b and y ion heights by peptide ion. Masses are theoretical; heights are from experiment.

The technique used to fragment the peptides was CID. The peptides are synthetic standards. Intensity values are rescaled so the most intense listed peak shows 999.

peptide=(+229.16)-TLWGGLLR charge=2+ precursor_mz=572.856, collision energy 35
175.119(220) = y1
229.658(10) = y4(2+)
288.203(50) = y2
331.218(300) = b1
401.287(20) = y3
444.302(330) = b2
458.309(100) = y4
515.330(310) = y5
630.381(200) = b3
687.403(120) = b4
701.409(519) = y6
744.424(559) = b5
814.493(480) = y7
857.508(999) = b6
970.592(539) = b7

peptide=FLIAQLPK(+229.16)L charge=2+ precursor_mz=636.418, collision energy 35
261.160(50) = b2
374.244(60) = b3
414.281(10) = y5(2+)
445.281(60) = b4
449.800(10) = y6(2+)
489.360(20) = y2
506.342(120) = y7(2+)
562.884(30) = y8(2+)
570.871(150) = b8(2+)
573.340(140) = b5
586.413(999) = y3
686.424(490) = b6
699.497(230) = y4
783.476(10) = b7
827.555(140) = y5
898.592(110) = y6
1011.676(20) = y7

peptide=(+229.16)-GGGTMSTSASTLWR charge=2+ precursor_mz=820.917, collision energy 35
287.192(136) = b1
344.213(409) = b2
361.198(182) = y2
401.235(182) = b3
474.282(409) = y3
502.282(545) = b4
575.330(272) = y4
620.803(45) = y11(2+)
633.323(681) = b5
649.314(91) = y12(2+)
662.362(318) = y5
677.825(91) = y13(2+)
720.355(999) = b6
733.399(545) = y6
908.435(409) = b8
921.479(500) = y8
979.472(454) = b9
1008.511(772) = y9
1066.504(545) = b10
1139.551(681) = y10
1167.551(500) = b11
1240.599(182) = y11
1280.635(590) = b12
1297.620(272) = y12
1354.642(272) = y13
1466.715(590) = b13

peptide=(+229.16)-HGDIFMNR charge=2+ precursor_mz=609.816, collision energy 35
175.119(20) = y1
289.162(20) = y2
326.684(20) = b4(2+)
367.229(100) = b1
400.219(30) = b5(2+)
420.202(20) = y3
424.251(20) = b2
465.739(10) = b6(2+)
522.760(20) = b7(2+)
539.278(999) = b3
567.271(80) = y4
652.362(130) = b4
680.355(979) = y5
795.382(40) = y6
799.430(160) = b5
852.403(280) = y7
930.471(90) = b6
1044.513(140) = b7

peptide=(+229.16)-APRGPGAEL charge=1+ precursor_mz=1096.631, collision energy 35
486.256(20) = y5
543.277(30) = y6
554.361(380) = b3
611.383(110) = b4
699.378(10) = y7
708.435(20) = b5
765.457(50) = b6
796.431(430) = y8
836.494(180) = b7
965.537(999) = b8

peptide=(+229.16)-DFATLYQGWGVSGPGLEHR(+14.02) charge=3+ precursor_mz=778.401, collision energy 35
284.664(20) = y4(2+)
313.174(20) = y5(2+)
326.194(170) = y2
345.197(30) = b1
361.701(130) = y6(2+)
390.212(70) = y7(2+)
433.728(370) = y8(2+)
455.236(110) = y3
483.262(60) = y9(2+)
492.266(60) = b2
511.773(170) = y10(2+)
563.303(470) = b3
568.320(110) = y4
604.812(120) = y11(2+)
625.342(260) = y5
633.323(250) = y12(2+)
664.350(360) = b4
697.352(90) = y13(2+)
722.394(589) = y6
779.416(10) = y7
835.426(70) = y15(2+)
866.448(999) = y8
885.950(100) = y16(2+)
921.468(100) = y17(2+)
940.498(400) = b6
965.516(220) = y9
995.003(50) = y18(2+)
1022.538(589) = y10
1068.556(290) = b7
1073.034(190) = b18(2+)
1125.578(420) = b8
1208.617(50) = y11
1265.639(120) = y12
1311.657(90) = b9
1368.679(100) = b10
1393.697(20) = y13
1467.747(80) = b11
1554.779(10) = b12
1611.800(20) = b13

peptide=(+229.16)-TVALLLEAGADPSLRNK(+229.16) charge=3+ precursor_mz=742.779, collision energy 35
331.218(10) = b1
376.276(20) = y1
430.286(10) = b2
472.298(999) = y6(2+)
490.319(20) = y2
501.323(10) = b3
529.811(10) = y7(2+)
593.841(20) = y9(2+)
614.407(40) = b4
629.359(70) = y10(2+)
693.881(20) = y11(2+)
727.492(70) = b5
806.965(20) = y13(2+)
840.576(30) = b6
863.507(10) = y14(2+)
869.009(10) = b15(2+)
899.025(30) = y15(2+)
943.589(30) = y6
948.559(30) = y16(2+)
969.618(40) = b7
1040.655(20) = b8
1283.741(210) = b11

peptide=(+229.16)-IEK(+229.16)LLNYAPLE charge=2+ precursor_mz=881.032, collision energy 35
358.197(70) = y3
429.234(20) = y4
472.297(30) = b2
528.365(40) = b5(2+)
585.387(170) = b6(2+)
666.918(380) = b7(2+)
702.437(999) = b8(2+)
750.963(50) = b9(2+)
807.505(250) = b10(2+)
829.555(20) = b3
942.639(20) = b4
1055.723(50) = b5
1169.766(40) = b6
1289.767(10) = y9
1332.829(60) = b7
1403.866(230) = b8
1418.809(10) = y10

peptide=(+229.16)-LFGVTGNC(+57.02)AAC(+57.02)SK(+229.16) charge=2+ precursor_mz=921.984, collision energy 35
343.254(390) = b1
376.276(230) = y1
463.308(360) = y2
490.323(390) = b2
547.344(649) = b3
548.758(220) = y8(2+)
599.281(10) = y9(2+)
623.338(460) = y3
646.413(849) = b4
648.816(70) = y10(2+)
677.326(10) = y11(2+)
694.376(390) = y4
747.460(509) = b5
750.860(70) = y12(2+)
765.413(380) = y5
804.482(160) = b6
925.443(30) = y6
1039.486(250) = y7
1078.555(190) = b8
1096.508(669) = y8
1149.592(270) = b9
1197.555(999) = y9
1220.630(250) = b10
1296.624(110) = y10
1353.645(519) = y11
1380.660(130) = b11
1467.692(70) = b12
1500.714(410) = y12

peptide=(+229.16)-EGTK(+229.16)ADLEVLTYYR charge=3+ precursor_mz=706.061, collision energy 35
338.182(10) = y2
359.213(50) = b1
416.234(10) = b2
437.774(60) = b4(2+)
473.292(70) = b5(2+)
501.246(30) = y3
517.282(20) = b3
530.806(999) = b6(2+)
586.303(20) = y9(2+)
587.348(120) = b7(2+)
602.293(60) = y4
651.869(639) = b8(2+)
715.377(50) = y5
757.945(190) = b10(2+)
800.451(160) = y11(2+)
808.469(120) = b11(2+)
814.446(120) = y6
850.975(30) = y12(2+)
879.485(170) = y13(2+)
890.001(20) = b12(2+)
943.488(80) = y7
945.577(50) = b5
971.532(140) = b13(2+)
1056.572(420) = y8
1060.604(10) = b6
1171.599(20) = y9
1173.688(10) = b7
1242.636(20) = y10

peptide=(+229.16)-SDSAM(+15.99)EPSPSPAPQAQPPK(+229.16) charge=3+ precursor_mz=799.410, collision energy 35
285.694(120) = y3(2+)
376.276(160) = y1
432.229(10) = b2
473.328(90) = y2
497.798(300) = y7(2+)
519.261(10) = b3
570.381(999) = y3
581.843(260) = y9(2+)
590.298(30) = b4
673.885(280) = y11(2+)
698.440(110) = y4
737.334(70) = b5
765.927(160) = y13(2+)
769.477(80) = y5
830.449(30) = y14(2+)
866.376(240) = b6
903.966(10) = y15(2+)
939.485(10) = y16(2+)
963.429(40) = b7
994.588(100) = y7
1050.461(230) = b8
1162.678(20) = y9
1234.546(180) = b10
1402.636(250) = b12
1826.843(30) = b16

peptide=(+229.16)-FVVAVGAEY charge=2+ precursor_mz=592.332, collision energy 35
182.081(81) = y1
311.124(193) = y2
382.161(32) = y3
439.182(338) = y4
476.307(64) = b2
538.251(290) = y5
575.375(435) = b3
609.288(129) = y6
646.413(435) = b4
708.356(97) = y7
745.481(999) = b5
802.502(193) = b6
873.540(628) = b7
1002.582(226) = b8

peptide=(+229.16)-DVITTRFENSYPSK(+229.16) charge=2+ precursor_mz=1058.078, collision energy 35
345.197(70) = b1
376.276(180) = y1
444.266(20) = b2
463.308(20) = y2
557.350(30) = b3
560.361(230) = y3
600.809(10) = y8(2+)
653.354(10) = b9(2+)
658.397(30) = b4
678.859(20) = y9(2+)
696.870(30) = b10(2+)
723.424(60) = y4
729.383(20) = y10(2+)
759.445(30) = b5
778.401(20) = b11(2+)
779.907(30) = y11(2+)
810.456(70) = y5
826.928(30) = b12(2+)
836.449(30) = y12(2+)
870.444(60) = b13(2+)
885.983(999) = y13(2+)
915.546(50) = b6
924.499(100) = y6
1062.615(10) = b7
1191.657(90) = b8
1200.610(40) = y8
1305.700(40) = b9
1356.711(10) = y9
1392.732(40) = b10
1457.759(20) = y10
1555.795(130) = b11
1558.806(30) = y11
1671.890(10) = y12
1739.880(30) = b13
1770.959(40) = y13

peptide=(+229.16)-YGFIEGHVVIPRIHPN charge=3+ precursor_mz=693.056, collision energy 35
230.114(210) = y2
393.234(20) = b1
480.257(10) = y4
517.269(709) = b7(2+)
522.819(20) = y9(2+)
566.803(310) = b8(2+)
591.349(60) = y10(2+)
597.323(40) = b3
616.337(260) = b9(2+)
619.859(80) = y11(2+)
636.358(70) = y5
672.879(180) = b10(2+)
684.381(70) = y12(2+)
710.407(50) = b4
733.410(280) = y6
740.923(10) = y13(2+)
799.456(50) = b12(2+)
814.457(20) = y14(2+)
839.450(200) = b5
842.968(50) = y15(2+)
846.494(150) = y7
855.998(50) = b13(2+)
896.472(280) = b6
924.528(999) = b14(2+)
945.563(420) = y8
973.054(10) = b15(2+)
1033.530(20) = b7
1044.631(120) = y9
1231.667(20) = b9
1344.751(10) = b10